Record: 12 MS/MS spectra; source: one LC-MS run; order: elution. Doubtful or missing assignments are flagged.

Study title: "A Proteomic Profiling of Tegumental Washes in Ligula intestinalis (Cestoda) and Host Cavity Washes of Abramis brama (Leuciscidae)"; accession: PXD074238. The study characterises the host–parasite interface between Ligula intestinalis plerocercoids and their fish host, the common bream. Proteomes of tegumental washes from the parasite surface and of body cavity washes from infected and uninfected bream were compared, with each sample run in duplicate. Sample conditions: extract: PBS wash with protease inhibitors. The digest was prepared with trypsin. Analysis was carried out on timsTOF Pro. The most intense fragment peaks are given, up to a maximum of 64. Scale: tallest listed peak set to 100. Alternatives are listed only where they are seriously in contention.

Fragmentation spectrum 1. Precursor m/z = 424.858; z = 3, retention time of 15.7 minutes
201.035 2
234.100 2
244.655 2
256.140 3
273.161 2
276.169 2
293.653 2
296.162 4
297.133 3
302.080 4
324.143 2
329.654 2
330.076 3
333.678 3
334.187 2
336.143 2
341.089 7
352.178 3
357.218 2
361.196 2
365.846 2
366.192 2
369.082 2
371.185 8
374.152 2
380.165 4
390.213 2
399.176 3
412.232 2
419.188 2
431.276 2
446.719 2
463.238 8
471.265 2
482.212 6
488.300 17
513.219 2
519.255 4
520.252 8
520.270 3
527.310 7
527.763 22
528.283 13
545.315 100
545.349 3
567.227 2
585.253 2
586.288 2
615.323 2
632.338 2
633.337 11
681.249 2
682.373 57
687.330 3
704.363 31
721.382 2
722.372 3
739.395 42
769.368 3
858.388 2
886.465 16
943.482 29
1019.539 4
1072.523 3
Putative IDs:
1. C(pyrocam)GEGFGHGGGARK 75%
Neutral mass: 1271.552 Da
Ion assignments:
201.035,b2
244.655,y5^2
273.161,y6^2
302.080,a3
330.076,b3
357.218,y3-NH3
369.082,b4-H2O
399.176,internal-GFGH
419.188,precursor-NH3^3
431.276,y4
471.265,y5-NH3
488.300,y5
527.763,y11-H2O^2
528.283,y6-NH3
545.315,y6
682.373,y7
722.372,y8-NH3
739.395,y8
886.465,y9
943.482,y10
1072.523,y11

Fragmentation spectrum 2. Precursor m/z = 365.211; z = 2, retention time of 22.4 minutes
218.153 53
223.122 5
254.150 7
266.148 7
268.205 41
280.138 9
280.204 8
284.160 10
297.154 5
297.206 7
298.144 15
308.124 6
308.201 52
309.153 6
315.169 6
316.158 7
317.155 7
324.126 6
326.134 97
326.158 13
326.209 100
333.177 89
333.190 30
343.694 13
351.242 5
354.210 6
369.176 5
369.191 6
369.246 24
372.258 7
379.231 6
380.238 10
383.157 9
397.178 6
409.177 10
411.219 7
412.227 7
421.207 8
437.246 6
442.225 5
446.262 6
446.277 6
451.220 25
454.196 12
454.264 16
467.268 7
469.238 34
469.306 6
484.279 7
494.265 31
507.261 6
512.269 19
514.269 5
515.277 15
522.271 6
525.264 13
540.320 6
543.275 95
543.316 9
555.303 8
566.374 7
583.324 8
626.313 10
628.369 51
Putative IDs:
1. TLS(-h2o)IDAK 85%
Calculated monoisotopic mass: 728.4069 Da
Intensity explained: 27%
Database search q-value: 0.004
Neutral mass: 728.407 Da
Ion assignments:
218.153,y2
266.148,b3-H2O
284.160,b3
315.169,y3-H2O
333.177,y3
369.176,internal-S(-h2o)IDA
379.231,b4-H2O
446.262,y4
484.279,a5
494.265,b5-H2O
512.269,b5
515.277,y5
628.369,y6

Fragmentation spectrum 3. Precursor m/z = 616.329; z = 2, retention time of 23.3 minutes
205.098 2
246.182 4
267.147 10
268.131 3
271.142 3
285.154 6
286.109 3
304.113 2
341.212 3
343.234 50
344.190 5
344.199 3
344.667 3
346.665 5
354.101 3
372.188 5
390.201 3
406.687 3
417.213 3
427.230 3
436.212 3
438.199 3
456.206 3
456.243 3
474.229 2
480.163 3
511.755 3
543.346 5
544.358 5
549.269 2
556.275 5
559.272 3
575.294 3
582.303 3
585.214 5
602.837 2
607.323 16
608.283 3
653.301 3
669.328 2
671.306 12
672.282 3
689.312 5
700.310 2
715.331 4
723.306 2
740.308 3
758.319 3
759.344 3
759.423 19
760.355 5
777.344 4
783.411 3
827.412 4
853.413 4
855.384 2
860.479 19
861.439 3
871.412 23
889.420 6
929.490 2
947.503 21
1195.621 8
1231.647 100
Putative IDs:
1. (fo)-KQSTTDSIPVK 85%
Calculated monoisotopic mass: 1230.6456 Da
Intensity explained: 72%
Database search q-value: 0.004
Neutral mass: 1230.643 Da
Ion assignments:
246.182,y2
267.147,b2-H2O
268.131,b2-NH3
285.154,b2
304.113,internal-TDS
343.234,y3
344.190,a3
372.188,b3
436.212,b8-H2O^2
456.206,b4-NH3
543.346,y5
556.275,b5-H2O
607.323,precursor-H2O^2
671.306,b6-H2O
672.282,b6-NH3
689.312,b6
758.319,b7-H2O
759.423,y7
860.479,y8
871.412,b8-H2O
889.420,b8
929.490,y9-H2O
947.503,y9
1231.647,precursor

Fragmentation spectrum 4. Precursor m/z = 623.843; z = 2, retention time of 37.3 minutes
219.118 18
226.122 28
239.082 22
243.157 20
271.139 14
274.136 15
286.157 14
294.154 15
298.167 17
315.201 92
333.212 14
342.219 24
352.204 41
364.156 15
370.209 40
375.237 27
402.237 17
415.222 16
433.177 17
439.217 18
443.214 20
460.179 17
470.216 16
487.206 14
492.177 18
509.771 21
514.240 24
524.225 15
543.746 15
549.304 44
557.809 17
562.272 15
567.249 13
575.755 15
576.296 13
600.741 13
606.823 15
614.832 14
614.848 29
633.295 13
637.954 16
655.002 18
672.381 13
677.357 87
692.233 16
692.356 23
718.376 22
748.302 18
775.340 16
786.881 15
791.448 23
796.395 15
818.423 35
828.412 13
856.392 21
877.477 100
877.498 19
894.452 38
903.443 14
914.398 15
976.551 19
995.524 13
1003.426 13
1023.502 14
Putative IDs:
1. (fo)-NKVSLQFSPAK 55%
2. NK(fo)VSLQFSPAK 30%
Neutral mass: 1245.671 Da
Ion assignments (best match):
271.139,b2
315.201,y3
342.219,a3
352.204,b3-H2O
370.209,b3
402.237,y4
549.304,y5
614.832,precursor-H2O^2
677.357,y6
828.412,b7-NH3
877.477,y8
976.551,y9

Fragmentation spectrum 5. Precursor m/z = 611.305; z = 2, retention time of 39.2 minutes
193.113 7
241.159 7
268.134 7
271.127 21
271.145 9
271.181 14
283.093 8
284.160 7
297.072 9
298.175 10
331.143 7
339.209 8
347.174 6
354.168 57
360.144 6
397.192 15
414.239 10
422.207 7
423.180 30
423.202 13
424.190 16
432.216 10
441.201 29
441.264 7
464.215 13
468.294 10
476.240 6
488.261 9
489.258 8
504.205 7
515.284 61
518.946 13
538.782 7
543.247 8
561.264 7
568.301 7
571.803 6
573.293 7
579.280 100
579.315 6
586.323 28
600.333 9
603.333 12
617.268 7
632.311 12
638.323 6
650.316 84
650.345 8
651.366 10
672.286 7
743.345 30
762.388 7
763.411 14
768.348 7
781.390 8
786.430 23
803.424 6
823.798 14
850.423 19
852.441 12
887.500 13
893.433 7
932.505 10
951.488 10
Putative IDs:
1. (fo)-EITSLAPSTM(ox)K 85%
2. (fo)-EITSLAP(ox)STMK 5%
Calculated monoisotopic mass: 1220.5959 Da
Intensity explained: 47%
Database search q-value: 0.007
Neutral mass: 1220.595 Da
Ion assignments (best match):
271.127,b2
354.168,b3-H2O
441.201,b4-H2O
464.215,y4-H2O
476.240,y9^2
515.284,y5-CH4SO
561.264,y5-H2O
579.280,y5
632.311,y6-H2O
650.316,y6
763.411,y7
786.430,y8-CH4SO
850.423,y8
951.488,y9

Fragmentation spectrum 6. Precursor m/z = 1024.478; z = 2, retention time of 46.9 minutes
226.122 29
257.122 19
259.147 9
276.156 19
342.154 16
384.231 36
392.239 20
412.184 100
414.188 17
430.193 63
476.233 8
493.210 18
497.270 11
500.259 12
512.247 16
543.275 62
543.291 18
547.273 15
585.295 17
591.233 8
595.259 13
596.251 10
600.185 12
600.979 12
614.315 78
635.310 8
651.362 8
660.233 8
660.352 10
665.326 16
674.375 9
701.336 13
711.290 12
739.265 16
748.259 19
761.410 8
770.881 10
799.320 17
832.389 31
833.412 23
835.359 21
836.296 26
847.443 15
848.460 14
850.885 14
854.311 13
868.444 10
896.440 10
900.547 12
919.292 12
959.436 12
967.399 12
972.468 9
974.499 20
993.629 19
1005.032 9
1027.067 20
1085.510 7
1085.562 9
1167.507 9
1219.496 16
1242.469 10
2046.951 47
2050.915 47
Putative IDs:
1. (fo)-TQTAIASEDMPNTLAEAEK 90%
Calculated monoisotopic mass: 2046.9416 Da
Intensity explained: 32%
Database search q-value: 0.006
Neutral mass: 2046.941 Da
Ion assignments:
276.156,y2
412.184,b4-H2O
430.193,b4
476.233,y4
497.270,internal-PNTLA
543.275,b5
547.273,y5
614.315,b6
660.352,y6
701.336,b7
761.410,y7
1085.510,y10-H2O

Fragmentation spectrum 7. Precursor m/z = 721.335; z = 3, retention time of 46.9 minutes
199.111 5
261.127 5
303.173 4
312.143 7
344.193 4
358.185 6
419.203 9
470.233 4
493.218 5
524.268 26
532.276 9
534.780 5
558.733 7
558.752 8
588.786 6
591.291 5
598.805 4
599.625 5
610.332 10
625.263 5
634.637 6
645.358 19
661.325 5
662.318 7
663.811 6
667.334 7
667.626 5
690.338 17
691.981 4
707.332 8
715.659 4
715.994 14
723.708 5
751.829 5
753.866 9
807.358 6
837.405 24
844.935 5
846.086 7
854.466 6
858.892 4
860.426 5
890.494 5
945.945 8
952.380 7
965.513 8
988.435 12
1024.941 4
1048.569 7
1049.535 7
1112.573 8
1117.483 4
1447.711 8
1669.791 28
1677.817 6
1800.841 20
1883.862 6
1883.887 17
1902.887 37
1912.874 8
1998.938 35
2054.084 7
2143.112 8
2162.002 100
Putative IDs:
1. YPTMYSDKDQ(-nh3)IFNC(cam)IQR 60%
Neutral mass: 2160.983 Da
Ion assignments:
261.127,b2
303.173,y2
419.203,y6^2
493.218,b4
588.786,y9^2
690.338,y5
715.659,precursor-NH3^3
753.866,y12^2
837.405,y6
1669.791,y13
1800.841,y14
1883.862,y15-H2O
1998.938,y16
2162.002,precursor

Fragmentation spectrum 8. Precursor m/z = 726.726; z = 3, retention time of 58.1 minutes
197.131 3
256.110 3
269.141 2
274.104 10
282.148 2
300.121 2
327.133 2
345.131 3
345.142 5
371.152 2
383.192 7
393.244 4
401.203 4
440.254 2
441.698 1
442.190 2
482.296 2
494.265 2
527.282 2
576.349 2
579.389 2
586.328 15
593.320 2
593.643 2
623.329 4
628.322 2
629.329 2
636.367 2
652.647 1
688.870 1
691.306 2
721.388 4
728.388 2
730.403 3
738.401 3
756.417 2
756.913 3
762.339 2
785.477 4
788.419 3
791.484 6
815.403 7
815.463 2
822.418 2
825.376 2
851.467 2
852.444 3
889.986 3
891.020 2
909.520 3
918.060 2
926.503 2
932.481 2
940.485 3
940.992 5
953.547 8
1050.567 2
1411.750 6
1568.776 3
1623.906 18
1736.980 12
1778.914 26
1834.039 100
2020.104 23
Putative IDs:
1. SADAPLVVRPD(me)SGNPLDTVLK 30%
2. SADAPLVVR(me)PDSGNPLDTVLK 5%
Neutral mass: 2177.156 Da
Ion assignments (best match):
274.104,b3
327.133,b4-H2O
345.142,b4
393.244,y7^2
442.190,b5
785.477,y7
909.520,b9
1623.906,y15
1736.980,y16
1834.039,y17
2020.104,y19

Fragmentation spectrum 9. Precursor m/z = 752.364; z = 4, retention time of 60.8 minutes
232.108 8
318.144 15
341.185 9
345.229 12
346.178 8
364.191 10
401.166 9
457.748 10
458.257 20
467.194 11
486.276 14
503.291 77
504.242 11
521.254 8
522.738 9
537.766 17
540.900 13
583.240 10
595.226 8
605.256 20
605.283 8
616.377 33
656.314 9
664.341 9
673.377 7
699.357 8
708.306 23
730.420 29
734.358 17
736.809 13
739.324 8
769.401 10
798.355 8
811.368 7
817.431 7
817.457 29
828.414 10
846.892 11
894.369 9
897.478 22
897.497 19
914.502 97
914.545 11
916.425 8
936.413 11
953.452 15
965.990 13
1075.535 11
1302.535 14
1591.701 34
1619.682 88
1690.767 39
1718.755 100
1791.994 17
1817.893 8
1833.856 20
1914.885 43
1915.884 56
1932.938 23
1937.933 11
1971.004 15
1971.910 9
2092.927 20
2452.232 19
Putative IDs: no peptide assigned
Neutral mass: 3005.427 Da

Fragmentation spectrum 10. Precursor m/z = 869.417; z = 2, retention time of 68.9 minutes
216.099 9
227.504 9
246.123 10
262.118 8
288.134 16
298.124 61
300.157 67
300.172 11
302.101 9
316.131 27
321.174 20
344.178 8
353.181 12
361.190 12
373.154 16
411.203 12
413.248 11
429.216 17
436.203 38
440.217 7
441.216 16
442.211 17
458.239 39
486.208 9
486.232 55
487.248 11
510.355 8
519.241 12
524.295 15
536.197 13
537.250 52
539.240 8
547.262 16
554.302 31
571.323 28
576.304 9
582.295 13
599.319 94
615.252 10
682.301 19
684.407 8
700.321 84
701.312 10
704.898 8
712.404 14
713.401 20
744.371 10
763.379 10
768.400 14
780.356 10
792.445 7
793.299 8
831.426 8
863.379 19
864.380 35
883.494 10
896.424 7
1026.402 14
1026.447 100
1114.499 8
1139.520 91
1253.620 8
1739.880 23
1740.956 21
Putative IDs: unknown
Neutral mass: 1736.819 Da

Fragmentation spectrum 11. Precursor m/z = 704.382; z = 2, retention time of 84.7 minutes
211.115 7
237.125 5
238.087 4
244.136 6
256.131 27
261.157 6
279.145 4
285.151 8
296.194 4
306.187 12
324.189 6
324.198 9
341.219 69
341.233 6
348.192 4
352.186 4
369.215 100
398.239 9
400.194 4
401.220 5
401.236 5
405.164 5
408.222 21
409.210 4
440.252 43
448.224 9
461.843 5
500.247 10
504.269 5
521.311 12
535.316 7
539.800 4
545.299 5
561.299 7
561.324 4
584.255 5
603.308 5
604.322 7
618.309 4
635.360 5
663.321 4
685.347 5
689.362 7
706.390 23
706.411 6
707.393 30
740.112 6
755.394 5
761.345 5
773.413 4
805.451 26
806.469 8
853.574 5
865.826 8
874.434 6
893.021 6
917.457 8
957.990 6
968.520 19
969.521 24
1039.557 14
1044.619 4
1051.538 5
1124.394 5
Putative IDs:
1. (fo)-LNLAYVANLFNK 90%
Calculated monoisotopic mass: 1406.7558 Da
Intensity explained: 57%
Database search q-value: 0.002
Neutral mass: 1406.749 Da
Ion assignments:
256.131,b2
261.157,y2
341.219,a3
348.192,internal-LAY
352.186,b3-NH3
369.215,b3
398.239,internal-VANL
408.222,y3
440.252,b4
521.311,y4
603.308,b5
635.360,y5
685.347,b6-NH3
689.362,y6-NH3
706.390,y6
755.394,b7-H2O
773.413,b7
805.451,y7
968.520,y8
1039.557,y9

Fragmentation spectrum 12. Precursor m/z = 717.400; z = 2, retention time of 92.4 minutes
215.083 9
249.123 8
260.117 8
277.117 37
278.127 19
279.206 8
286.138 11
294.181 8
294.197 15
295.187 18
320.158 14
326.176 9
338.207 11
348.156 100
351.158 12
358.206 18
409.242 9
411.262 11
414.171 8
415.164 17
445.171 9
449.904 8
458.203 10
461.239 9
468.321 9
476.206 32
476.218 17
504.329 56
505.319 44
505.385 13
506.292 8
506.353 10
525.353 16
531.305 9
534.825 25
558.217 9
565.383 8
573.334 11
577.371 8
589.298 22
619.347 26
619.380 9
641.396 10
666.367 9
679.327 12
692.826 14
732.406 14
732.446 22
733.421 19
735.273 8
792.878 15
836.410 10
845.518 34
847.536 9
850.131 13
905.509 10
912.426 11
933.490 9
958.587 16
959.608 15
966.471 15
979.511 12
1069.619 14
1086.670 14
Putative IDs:
1. (fo)-TFAQLILDPIFK 90%
Calculated monoisotopic mass: 1432.7966 Da
Intensity explained: 36%
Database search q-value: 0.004
Neutral mass: 1432.785 Da
Ion assignments:
249.123,a2
277.117,b2
294.181,y2
320.158,a3
348.156,b3
358.206,y6-NH3^2
458.203,b4-H2O
468.321,internal-QLIL
476.218,b4
534.825,y9-H2O^2
589.298,b5
619.347,y5
845.518,y7
958.587,y8
1069.619,y9-NH3
1086.670,y9